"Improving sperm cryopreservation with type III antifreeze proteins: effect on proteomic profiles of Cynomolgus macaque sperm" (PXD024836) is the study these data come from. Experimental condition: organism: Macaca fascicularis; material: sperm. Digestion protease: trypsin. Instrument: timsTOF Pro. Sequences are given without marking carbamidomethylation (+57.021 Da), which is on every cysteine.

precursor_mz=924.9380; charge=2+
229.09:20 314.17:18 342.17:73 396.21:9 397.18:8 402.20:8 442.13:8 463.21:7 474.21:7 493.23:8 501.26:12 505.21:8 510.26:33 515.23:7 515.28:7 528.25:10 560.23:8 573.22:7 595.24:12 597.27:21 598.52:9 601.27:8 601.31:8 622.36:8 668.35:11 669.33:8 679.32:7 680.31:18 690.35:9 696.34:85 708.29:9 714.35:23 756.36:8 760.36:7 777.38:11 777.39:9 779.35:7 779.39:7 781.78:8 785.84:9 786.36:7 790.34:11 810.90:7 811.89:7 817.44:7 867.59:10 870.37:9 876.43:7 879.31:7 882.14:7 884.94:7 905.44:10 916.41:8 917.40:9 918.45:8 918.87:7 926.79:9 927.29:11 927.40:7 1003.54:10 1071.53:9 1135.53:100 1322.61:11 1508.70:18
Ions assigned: y10 = 1135.53; y14++ = 810.90; b2 +NN = 229.09; b3 +I = 342.17; b4 +W = 528.25; b6 +SV = 714.35; y10-CH4SO = 1071.53; b5-H2O = 597.27; b6-H2O = 696.34; internal PM(+15.99)SEV = 560.23
Ranked matches:
1. NNIWSVPM(+15.99)SEVSQVSR (0.90)
Error: -12.0 ppm
Bonds covered: 4 of 15
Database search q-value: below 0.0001
Order taken from the database: S5-V6, P7-R16